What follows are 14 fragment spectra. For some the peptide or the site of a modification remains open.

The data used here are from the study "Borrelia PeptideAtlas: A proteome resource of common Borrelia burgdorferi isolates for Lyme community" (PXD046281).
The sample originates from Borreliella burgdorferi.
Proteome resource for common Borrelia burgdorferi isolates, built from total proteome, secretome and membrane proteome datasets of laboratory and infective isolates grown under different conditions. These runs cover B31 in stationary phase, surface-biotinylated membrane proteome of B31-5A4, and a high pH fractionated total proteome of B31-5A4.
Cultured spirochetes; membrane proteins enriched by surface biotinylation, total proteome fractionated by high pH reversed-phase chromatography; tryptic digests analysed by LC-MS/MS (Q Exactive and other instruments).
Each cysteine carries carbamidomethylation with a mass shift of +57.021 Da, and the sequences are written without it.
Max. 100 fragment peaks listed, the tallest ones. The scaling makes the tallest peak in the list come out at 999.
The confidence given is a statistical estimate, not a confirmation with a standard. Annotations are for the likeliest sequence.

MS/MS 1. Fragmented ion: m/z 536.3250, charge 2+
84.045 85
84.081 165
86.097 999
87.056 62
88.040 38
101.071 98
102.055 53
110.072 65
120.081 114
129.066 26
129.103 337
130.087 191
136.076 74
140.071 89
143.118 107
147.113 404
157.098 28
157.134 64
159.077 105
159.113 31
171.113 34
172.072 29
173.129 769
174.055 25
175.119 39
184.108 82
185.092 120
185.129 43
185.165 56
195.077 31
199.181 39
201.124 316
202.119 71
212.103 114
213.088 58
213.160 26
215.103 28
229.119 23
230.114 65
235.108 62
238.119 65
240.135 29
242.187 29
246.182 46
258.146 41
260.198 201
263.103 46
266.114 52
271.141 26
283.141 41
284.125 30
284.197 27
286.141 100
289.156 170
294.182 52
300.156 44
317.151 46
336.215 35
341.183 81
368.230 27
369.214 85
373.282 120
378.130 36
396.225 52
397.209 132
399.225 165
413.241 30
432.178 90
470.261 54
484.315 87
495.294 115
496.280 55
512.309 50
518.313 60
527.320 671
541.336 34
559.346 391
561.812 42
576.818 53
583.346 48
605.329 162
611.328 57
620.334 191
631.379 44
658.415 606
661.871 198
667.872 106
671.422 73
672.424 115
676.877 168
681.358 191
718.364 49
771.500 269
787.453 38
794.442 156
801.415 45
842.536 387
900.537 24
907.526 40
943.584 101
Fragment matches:
- y1, 147.113
- y2, 260.198
- y3, 373.282
- y5, 559.346
- y6, 672.424
- y8, 842.536
- b2, 229.119
- b3, 286.141
- b4, 399.225
- b5, 512.309
- y1-H2O, 129.103
- y1-NH3, 130.087
- y2-H2O, 242.187
- y5-H2O, 541.336
- a2, 201.124
- a3, 258.146
- a5, 484.315
- GI-CO internal, 143.118
- AL-CO internal, 157.134
- GI internal, 171.113
- AL internal, 185.129
- GIL internal, 284.197
- LDA internal, 300.156
- ILDA internal, 413.241
- K-NH3 immonium, 84.081
- L/I immonium, 86.097
- D immonium, 88.040
Peptide call: IN[+0.9840]GILDALLK at M+1
Certainty: 90%
Matched intensity: 39%; Measured neutral mass: 1070.635 Da (M+1 peak)

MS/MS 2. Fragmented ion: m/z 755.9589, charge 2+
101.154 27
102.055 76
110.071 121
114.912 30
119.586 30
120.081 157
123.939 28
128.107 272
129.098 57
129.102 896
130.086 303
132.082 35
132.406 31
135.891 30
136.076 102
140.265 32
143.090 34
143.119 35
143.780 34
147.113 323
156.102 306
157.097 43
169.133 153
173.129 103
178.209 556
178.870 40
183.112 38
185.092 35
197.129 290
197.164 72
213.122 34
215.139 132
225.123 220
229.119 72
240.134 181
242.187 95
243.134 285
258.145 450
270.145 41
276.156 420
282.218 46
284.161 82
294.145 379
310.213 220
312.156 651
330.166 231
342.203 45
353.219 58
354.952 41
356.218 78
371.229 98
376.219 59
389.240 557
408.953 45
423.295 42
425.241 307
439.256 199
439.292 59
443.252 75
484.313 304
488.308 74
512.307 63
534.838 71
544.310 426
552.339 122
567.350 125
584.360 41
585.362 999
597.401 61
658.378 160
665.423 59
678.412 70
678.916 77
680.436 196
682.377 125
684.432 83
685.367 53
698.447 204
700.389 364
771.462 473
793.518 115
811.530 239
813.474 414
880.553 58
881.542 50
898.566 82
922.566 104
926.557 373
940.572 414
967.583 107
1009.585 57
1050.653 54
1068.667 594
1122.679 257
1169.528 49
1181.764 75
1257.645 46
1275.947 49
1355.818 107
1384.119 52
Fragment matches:
- y1, 147.113
- y2, 276.156
- y3, 389.240
- y4, 488.308
- y5, 585.362
- y6, 698.447
- y7, 811.530
- y8, 940.572
- y9, 1068.667
- y9++, 534.838
- y12, 1355.818
- y12++, 678.412
- b1, 156.102
- b2, 243.134
- b3, 330.166
- b4, 443.252
- b6, 700.389
- b7, 813.474
- b8, 926.557
- b9++, 512.307
- b10, 1122.679
- y1-H2O, 129.102
- y1-NH3, 130.086
- y2-H2O, 258.145
- y3-H2O, 371.229
- y5-H2O, 567.350
- y6-H2O, 680.436
- y7-H2O, 793.518
- y8-H2O, 922.566
- y9-H2O, 1050.653
- b2-H2O, 225.123
- b3-H2O, 312.156
- b4-H2O, 425.241
- b6-H2O, 682.377
- a1, 128.107
- a2, 215.139
- a8, 898.566
- PV-CO internal, 169.133
- PV internal, 197.129
- IK internal, 242.187
- LPV internal, 310.213
- VLE internal, 342.203
- ELL internal, 356.218
- LLPV internal, 423.295
- PVLE internal, 439.256
- IKEL internal, 484.313
- E immonium, 102.055
- y12++ isotope, 678.916
Peptide call: [+42.0106]-ISSIKELLPVLEK
Certainty: 99%
Matched intensity: 72%; Measured neutral mass: 1509.903 Da

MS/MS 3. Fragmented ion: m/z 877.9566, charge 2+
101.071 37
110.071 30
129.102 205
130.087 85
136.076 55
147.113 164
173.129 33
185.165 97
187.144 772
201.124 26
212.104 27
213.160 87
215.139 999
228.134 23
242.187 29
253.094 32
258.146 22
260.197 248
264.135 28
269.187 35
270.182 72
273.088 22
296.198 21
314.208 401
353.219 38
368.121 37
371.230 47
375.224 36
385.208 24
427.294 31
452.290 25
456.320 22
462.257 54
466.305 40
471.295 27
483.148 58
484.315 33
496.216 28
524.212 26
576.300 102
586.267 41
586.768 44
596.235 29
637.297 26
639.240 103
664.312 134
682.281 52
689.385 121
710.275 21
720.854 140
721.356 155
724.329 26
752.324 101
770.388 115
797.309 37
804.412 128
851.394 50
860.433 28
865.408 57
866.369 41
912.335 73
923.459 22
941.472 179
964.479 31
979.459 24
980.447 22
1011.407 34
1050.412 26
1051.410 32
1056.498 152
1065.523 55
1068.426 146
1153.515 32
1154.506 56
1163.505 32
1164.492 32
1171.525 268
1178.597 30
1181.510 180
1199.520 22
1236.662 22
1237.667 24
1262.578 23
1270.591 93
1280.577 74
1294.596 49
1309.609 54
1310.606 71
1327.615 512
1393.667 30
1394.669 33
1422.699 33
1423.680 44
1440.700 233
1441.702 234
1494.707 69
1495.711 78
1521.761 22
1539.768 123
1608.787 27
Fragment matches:
- y1, 147.113
- y2, 260.197
- y3, 375.224
- y4, 462.257
- y5, 576.300
- y6, 689.385
- y7, 804.412
- y8, 941.472
- y9, 1056.498
- y10, 1171.525
- y10++, 586.267
- y11, 1270.591
- y12, 1327.615
- y12++, 664.312
- y13, 1440.700
- y13++, 720.854
- y14, 1539.768
- y14++, 770.388
- b2, 215.139
- b3, 314.208
- b4, 427.294
- b5, 484.315
- b10, 1065.523
- b14, 1494.707
- y1-H2O, 129.102
- y1-NH3, 130.087
- y2-H2O, 242.187
- y8-H2O, 923.459
- y10-H2O, 1153.515
- y10-NH3, 1154.506
- y12-H2O, 1309.609
- y13-H2O, 1422.699
- y13-NH3, 1423.680
- y14-H2O, 1521.761
- b3-H2O, 296.198
- b5-H2O, 466.305
- a2, 187.144
- a5, 456.320
- IV-CO internal, 185.165
- IV internal, 213.160
- IN internal, 228.134
- DH internal, 253.094
- VLG internal, 270.182
- N[+0.9840]DH internal, 368.121
- LGVN[+0.9840] internal, 385.208
- N[+0.9840]DHD internal, 483.148
- H immonium, 110.071
- y10++ isotope, 586.768
- y13++ isotope, 721.356
- y12-H2O isotope, 1310.606
- y13 isotope, 1441.702
- b14 isotope, 1495.711
Peptide call: TIVLGVN[+0.9840]DHDINSDLK at M+1
Certainty: 99%
Matched intensity: 77%; Measured neutral mass: 1753.899 Da (M+1 peak)

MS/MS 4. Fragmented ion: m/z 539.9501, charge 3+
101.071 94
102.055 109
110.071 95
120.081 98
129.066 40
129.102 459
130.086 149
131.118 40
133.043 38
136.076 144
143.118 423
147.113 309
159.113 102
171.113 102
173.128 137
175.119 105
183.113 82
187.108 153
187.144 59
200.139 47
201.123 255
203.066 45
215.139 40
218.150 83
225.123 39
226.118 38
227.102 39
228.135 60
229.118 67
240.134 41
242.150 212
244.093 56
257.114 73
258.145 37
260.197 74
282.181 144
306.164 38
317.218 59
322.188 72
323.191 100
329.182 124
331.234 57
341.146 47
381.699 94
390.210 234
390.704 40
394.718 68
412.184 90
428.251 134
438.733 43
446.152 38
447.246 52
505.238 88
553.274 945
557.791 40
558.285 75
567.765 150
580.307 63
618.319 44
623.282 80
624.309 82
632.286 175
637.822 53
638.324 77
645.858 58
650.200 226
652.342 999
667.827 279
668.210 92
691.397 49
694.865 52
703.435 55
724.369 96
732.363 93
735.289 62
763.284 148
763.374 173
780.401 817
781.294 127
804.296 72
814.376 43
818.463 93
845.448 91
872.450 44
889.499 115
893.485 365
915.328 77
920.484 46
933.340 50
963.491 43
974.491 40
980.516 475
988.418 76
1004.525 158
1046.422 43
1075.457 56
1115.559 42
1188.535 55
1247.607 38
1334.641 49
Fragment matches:
- y1, 147.113
- y2, 260.197
- y3++, 187.144
- y6, 703.435
- y7, 818.463
- y8, 889.499
- y9, 1004.525
- y11, 1247.607
- y11++, 624.309
- y12, 1334.641
- y12++, 667.827
- y13++, 724.369
- b2, 171.113
- b12++, 623.282
- y1-H2O, 129.102
- y1-NH3, 130.086
- y10-NH3, 1115.559
- y10-H2O++, 557.791
- y10-NH3++, 558.285
- a2, 143.118
- Q immonium, 101.071
Peptide call: GIISN[+0.9840]QDADSDKIIK
Certainty: 90%
Other possibilities: GIISNQ[+0.9840]DADSDKIIK (confidence 5%)
Localization is not certain.
Matched intensity: 23%; Measured neutral mass: 1616.828 Da

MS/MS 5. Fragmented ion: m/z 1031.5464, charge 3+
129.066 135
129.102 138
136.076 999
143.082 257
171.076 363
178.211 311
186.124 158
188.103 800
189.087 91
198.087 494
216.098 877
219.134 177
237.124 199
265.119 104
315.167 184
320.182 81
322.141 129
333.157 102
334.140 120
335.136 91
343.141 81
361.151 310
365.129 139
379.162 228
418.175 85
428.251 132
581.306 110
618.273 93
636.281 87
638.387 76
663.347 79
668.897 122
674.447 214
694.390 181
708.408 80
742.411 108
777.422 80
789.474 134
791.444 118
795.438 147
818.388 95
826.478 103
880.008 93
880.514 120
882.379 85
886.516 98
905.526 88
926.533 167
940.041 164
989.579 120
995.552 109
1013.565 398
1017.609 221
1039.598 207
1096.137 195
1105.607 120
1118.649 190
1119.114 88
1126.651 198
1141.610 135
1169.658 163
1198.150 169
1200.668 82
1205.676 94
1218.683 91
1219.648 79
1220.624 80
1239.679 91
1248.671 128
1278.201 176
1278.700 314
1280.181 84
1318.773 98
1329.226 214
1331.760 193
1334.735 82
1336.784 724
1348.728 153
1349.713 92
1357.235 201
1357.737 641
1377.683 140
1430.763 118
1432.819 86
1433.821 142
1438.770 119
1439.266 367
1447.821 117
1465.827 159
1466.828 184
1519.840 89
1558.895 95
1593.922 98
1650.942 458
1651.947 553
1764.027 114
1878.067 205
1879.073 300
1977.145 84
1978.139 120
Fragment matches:
- y2, 219.134
- y3, 320.182
- y6, 674.447
- y7, 789.474
- y8, 926.533
- y9, 1013.565
- y10, 1126.651
- y12, 1336.784
- y12++, 668.897
- y13, 1465.827
- y14, 1593.922
- y15, 1650.942
- y16, 1764.027
- y17, 1878.067
- y18, 1977.145
- y19++, 1039.598
- y20++, 1096.137
- y23++, 1278.201
- y25++, 1357.235
- y26++, 1438.770
- b2, 216.098
- b3, 379.162
- y9-H2O, 995.552
- y12-H2O, 1318.773
- y13-H2O, 1447.821
- y25-NH3++, 1348.728
- b2-H2O, 198.087
- b3-H2O, 361.151
- b4-H2O, 418.175
- a2, 188.103
- TS-H2O internal, 171.076
- GK internal, 186.124
- TS internal, 189.087
- TY-CO internal, 237.124
- TY internal, 265.119
- TVN internal, 315.167
- TYG internal, 322.141
- GCF internal, 365.129
- LTVN internal, 428.251
- PIISHD internal, 663.347
- Y immonium, 136.076
- y23++ isotope, 1278.700
- y25++ isotope, 1357.737
- y26++ isotope, 1439.266
- y13 isotope, 1466.828
- y15 isotope, 1651.947
- y17 isotope, 1879.073
- y18 isotope, 1978.139
Peptide call: NTYGTGCFLTVNIGKEPIISHDKLLTSI at M+1
Certainty: 99%
Matched intensity: 66%; Measured neutral mass: 3091.617 Da (M+1 peak)

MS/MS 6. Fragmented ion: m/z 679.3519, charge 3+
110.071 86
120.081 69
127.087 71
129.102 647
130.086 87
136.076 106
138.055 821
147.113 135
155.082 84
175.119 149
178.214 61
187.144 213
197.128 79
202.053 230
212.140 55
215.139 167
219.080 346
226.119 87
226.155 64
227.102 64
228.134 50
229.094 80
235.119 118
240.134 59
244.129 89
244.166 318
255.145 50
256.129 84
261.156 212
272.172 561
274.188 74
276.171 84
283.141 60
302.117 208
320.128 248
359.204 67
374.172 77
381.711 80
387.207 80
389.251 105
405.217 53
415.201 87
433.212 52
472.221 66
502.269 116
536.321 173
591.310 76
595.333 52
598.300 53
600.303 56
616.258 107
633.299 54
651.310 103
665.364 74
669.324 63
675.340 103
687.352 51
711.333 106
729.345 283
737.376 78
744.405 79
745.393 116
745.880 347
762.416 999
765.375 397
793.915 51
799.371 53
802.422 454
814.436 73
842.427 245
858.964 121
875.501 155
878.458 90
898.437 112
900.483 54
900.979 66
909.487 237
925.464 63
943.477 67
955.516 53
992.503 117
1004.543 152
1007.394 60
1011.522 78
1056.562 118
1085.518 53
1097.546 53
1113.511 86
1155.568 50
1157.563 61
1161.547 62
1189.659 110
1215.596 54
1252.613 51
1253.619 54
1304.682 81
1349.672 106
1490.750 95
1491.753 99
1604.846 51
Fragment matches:
- y1, 147.113
- y2, 261.156
- y3, 389.251
- y4, 536.321
- y5, 665.364
- y6, 762.416
- y6++, 381.711
- y7, 875.501
- y8, 1004.543
- y10, 1189.659
- y10++, 595.333
- y11, 1304.682
- y13, 1490.750
- y13++, 745.880
- y14++, 802.422
- y15++, 858.964
- y16++, 909.487
- b2, 219.080
- b3, 320.128
- b4, 433.212
- b11, 1161.547
- y1-H2O, 129.102
- y1-NH3, 130.086
- y2-NH3, 244.129
- y6-H2O, 744.405
- y6-NH3, 745.393
- y14-NH3++, 793.915
- y16-H2O++, 900.483
- y16-NH3++, 900.979
- b2-CH4SO, 155.082
- b3-CH4SO, 256.129
- b3-H2O, 302.117
- b4-H2O, 415.201
- b11-CH4SO, 1097.546
- a4, 405.217
- PEF internal, 374.172
- PEFK internal, 502.269
- F immonium, 120.081
- y13 isotope, 1491.753
Peptide call: AM[+15.9949]TILGEDGKEIPEFKNK
Certainty: 99%
Matched intensity: 47%; Measured neutral mass: 2035.034 Da

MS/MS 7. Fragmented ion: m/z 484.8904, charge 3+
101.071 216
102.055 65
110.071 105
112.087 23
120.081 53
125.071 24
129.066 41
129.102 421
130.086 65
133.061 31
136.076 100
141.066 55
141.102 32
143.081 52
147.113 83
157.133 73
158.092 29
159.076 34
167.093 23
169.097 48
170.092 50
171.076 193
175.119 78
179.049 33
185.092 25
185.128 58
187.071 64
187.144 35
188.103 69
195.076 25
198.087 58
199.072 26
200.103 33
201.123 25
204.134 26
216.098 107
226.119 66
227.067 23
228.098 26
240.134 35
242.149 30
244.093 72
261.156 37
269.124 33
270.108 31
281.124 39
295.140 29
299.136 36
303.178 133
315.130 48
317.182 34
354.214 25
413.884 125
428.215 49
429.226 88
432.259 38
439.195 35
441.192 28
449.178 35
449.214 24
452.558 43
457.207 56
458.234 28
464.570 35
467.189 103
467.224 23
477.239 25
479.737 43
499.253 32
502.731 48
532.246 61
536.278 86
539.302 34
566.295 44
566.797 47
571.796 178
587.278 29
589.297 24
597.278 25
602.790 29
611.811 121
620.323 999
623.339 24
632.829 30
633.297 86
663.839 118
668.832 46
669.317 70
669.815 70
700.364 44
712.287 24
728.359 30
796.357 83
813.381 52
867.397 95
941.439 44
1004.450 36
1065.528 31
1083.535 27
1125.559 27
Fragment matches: none
Peptide call: no reliable match
Measured neutral mass: 1451.649 Da

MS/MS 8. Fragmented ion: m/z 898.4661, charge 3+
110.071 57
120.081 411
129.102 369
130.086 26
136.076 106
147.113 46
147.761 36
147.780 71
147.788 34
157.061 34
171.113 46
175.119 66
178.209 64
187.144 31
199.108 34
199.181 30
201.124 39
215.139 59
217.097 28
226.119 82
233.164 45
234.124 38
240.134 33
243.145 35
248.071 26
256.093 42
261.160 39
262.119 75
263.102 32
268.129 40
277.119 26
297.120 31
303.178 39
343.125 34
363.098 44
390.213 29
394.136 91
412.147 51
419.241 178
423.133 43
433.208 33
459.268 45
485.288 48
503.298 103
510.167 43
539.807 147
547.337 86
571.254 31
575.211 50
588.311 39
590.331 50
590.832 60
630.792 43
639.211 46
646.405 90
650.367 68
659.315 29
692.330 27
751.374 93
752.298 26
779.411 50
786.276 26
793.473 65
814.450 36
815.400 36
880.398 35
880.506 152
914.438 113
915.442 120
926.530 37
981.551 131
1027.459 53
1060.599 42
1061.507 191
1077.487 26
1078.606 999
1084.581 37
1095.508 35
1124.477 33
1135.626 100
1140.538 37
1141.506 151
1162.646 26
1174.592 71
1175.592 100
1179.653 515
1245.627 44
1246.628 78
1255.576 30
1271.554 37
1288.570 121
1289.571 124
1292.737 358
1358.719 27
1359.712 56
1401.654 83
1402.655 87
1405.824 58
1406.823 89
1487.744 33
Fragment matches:
- y1, 175.119
- y3, 419.241
- y4, 547.337
- y5, 646.405
- y6, 793.473
- y7, 880.506
- y8, 981.551
- y9, 1078.606
- y9++, 539.807
- y10, 1179.653
- y10++, 590.331
- y11, 1292.737
- y12, 1405.824
- b2, 262.119
- b3, 390.213
- b4, 503.298
- b5, 650.367
- b6, 779.411
- b9, 1141.506
- b9++, 571.254
- b10, 1288.570
- b11, 1401.654
- y9-H2O, 1060.599
- b4-H2O, 485.288
- b4-H2O++, 243.145
- b9-NH3, 1124.477
- b11-H2O++, 692.330
- a2, 234.124
- TP-CO internal, 171.113
- IT-CO internal, 187.144
- TP internal, 199.108
- IT internal, 215.139
- LF-CO internal, 233.164
- SC internal, 248.071
- LF internal, 261.160
- DF internal, 263.102
- FE internal, 277.119
- SCD internal, 363.098
- CDF internal, 423.133
- PTSF internal, 433.208
- SCDF internal, 510.167
- F immonium, 120.081
- y10++ isotope, 590.832
- b10 isotope, 1289.571
- b11 isotope, 1402.655
- y12 isotope, 1406.823
Peptide call: FNKLFESCDFIITPTSFVKPFR
Certainty: 99%
Matched intensity: 62%; Measured neutral mass: 2692.376 Da

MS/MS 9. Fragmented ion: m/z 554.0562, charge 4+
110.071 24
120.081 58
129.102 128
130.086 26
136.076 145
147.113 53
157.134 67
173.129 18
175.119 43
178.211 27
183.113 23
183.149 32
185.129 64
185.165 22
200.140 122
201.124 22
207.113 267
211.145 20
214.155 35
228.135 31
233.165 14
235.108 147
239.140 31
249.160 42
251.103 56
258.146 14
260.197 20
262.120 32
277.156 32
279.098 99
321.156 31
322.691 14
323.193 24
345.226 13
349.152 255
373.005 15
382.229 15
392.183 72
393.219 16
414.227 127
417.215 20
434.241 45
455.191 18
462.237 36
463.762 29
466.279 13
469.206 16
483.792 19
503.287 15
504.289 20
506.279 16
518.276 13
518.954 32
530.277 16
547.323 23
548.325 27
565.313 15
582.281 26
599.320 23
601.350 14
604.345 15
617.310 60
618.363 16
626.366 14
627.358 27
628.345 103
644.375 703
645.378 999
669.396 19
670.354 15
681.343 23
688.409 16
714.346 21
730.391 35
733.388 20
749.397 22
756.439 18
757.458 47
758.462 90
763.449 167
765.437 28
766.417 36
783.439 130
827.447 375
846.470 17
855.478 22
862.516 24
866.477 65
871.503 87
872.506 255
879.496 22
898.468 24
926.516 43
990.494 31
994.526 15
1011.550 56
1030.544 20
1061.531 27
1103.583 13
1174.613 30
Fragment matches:
- y1, 147.113
- y3, 393.219
- y4, 530.277
- y5, 617.310
- y6, 730.391
- y7, 827.447
- y7++, 414.227
- y8, 926.516
- y8++, 463.762
- b2, 185.129
- b6, 669.396
- b7, 783.439
- b9, 1011.550
- b9++, 506.279
- b10, 1174.613
- y1-H2O, 129.102
- y1-NH3, 130.086
- y4-CH4SO, 466.279
- y7-CH4SO, 763.449
- y7-CH4SO++, 382.229
- y8-CH4SO, 862.516
- b7-NH3, 766.417
- b8-NH3, 879.496
- b9-NH3, 994.526
- a2, 157.134
- IDY internal, 392.183
- PLSHM[+15.9949] internal, 582.281
- PLSHM[+15.9949]V internal, 681.343
- H immonium, 110.071
- Y immonium, 136.076
Peptide call: IAIKENNIDYIVPLSHM[+15.9949]VK
Certainty: 99%
Matched intensity: 29%; Measured neutral mass: 2212.196 Da

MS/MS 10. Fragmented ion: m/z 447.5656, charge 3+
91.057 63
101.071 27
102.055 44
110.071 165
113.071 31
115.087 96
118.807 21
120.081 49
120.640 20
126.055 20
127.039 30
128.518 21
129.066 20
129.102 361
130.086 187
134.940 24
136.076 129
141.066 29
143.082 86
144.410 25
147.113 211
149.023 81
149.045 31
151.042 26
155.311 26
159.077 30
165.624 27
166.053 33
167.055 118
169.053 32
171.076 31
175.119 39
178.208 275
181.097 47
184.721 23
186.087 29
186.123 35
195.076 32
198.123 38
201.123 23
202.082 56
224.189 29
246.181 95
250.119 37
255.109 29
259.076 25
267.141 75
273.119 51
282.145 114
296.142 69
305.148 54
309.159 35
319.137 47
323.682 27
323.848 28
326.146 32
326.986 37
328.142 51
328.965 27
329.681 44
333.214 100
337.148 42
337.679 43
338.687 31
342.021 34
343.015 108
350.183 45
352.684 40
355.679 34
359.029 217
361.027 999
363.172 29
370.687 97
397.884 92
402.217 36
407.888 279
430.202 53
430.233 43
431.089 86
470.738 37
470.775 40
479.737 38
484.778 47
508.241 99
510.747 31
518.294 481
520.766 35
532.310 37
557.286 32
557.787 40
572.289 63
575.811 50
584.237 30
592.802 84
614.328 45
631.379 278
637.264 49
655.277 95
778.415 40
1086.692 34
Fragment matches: none
Peptide call: not identified
Measured neutral mass: 1339.675 Da

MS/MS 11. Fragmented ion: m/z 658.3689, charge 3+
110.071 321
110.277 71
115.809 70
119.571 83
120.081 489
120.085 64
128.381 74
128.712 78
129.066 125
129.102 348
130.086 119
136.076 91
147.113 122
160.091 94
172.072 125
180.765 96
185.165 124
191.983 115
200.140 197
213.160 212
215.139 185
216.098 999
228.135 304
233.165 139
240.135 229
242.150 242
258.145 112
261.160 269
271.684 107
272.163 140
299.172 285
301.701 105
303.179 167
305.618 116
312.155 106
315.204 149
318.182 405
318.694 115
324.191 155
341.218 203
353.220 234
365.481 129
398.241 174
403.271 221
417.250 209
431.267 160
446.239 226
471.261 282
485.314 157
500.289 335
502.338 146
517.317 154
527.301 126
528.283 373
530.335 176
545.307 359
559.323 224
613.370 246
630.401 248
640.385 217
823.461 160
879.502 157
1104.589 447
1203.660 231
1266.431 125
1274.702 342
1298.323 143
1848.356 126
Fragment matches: none
Peptide call: no peptide assigned
Measured neutral mass: 1972.085 Da

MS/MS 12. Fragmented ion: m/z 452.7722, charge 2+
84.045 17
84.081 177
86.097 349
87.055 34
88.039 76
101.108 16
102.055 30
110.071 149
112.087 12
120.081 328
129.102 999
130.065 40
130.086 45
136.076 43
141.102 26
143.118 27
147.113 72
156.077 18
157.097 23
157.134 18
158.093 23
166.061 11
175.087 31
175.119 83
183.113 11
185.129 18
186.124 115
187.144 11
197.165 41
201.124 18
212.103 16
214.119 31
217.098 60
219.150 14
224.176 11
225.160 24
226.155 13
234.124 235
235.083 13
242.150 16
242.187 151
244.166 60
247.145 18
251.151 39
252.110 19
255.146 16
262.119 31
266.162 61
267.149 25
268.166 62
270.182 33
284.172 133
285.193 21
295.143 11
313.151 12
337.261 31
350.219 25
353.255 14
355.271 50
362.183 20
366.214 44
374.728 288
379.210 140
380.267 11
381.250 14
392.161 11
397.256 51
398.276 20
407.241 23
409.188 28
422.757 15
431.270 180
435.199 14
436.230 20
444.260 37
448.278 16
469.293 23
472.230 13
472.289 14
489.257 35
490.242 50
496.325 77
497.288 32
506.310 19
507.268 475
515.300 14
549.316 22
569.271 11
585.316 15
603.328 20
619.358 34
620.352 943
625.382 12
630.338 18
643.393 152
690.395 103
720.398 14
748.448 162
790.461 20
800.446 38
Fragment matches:
- y1, 175.119
- y3, 379.210
- y4, 507.268
- y5, 620.352
- y6, 748.448
- y6++, 374.728
- y1-NH3, 158.093
- y3-NH3, 362.183
- y4-H2O, 489.257
- y4-NH3, 490.242
- y5-NH3, 603.328
- y6-NH3++, 366.214
- Q-NH3 immonium, 84.045
- K-NH3 immonium, 84.081
- L/I immonium, 86.097
- K immonium, 101.108
- R-NH3 immonium, 112.087
- F immonium, 120.081
Peptide call: [+42.0106]-LKIQGFR at M+1
Certainty: 90%
Matched intensity: 43%; Measured neutral mass: 903.530 Da (M+1 peak)

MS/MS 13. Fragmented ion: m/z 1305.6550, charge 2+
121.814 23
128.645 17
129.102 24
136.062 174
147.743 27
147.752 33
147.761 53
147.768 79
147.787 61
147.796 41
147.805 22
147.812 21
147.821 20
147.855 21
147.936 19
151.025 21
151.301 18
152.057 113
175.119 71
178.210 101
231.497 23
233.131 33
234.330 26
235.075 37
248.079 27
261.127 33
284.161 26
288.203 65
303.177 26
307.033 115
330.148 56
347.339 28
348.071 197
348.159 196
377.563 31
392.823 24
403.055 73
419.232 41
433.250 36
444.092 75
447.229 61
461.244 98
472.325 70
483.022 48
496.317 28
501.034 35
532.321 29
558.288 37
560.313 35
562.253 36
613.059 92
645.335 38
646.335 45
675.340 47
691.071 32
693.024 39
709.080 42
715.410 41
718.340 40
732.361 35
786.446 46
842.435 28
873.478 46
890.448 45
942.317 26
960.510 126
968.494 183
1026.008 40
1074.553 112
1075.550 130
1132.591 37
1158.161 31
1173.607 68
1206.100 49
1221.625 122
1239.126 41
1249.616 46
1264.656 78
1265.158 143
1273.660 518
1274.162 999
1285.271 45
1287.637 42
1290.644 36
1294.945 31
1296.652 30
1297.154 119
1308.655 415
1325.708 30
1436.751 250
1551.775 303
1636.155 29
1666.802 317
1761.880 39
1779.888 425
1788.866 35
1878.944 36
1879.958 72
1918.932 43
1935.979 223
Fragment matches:
- y1, 175.119
- y2, 288.203
- y4, 472.325
- y6, 715.410
- y7, 786.446
- y8, 873.478
- y9, 960.510
- y10, 1074.553
- y11, 1221.625
- y12, 1308.655
- y13, 1436.751
- y14, 1551.775
- y15, 1666.802
- y16, 1779.888
- y16++, 890.448
- y17, 1878.944
- y18, 1935.979
- y18++, 968.494
- y19++, 1026.008
- y20++, 1075.550
- b3, 348.159
- b4, 461.244
- b5, 560.313
- b6, 675.340
- b7, 732.361
- y12-H2O, 1290.644
- y16-H2O, 1761.880
- b3-CH4SO, 284.161
- b3-H2O, 330.148
- b5-CH4SO, 496.317
- b13-CH4SO, 1325.708
- a4, 433.250
- a5, 532.321
- precursor-CH4SO++, 1273.660
- precursor-H2O++, 1296.652
- precursor-NH3++, 1297.154
- M[+15.9949]L-CO internal, 233.131
- SM[+15.9949] internal, 235.075
- M[+15.9949]L internal, 261.127
- SM[+15.9949]LV internal, 447.229
- precursor-CH4SO++ isotope, 1274.162
- y17 isotope, 1879.958
Peptide call: ISM[+15.9949]LVDGVLDDKSFNSSANEALLR
Certainty: 99%
Matched intensity: 67%; Measured neutral mass: 2609.295 Da

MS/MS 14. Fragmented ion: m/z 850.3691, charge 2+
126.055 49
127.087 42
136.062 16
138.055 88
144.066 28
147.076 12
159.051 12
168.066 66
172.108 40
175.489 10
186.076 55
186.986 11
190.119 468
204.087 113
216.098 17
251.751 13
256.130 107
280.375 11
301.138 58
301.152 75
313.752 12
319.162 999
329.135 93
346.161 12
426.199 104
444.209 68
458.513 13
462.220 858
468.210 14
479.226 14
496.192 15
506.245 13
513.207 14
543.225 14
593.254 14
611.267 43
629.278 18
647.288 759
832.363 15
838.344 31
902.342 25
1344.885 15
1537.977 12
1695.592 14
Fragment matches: none
Peptide call: no peptide assigned
Measured neutral mass: 1698.724 Da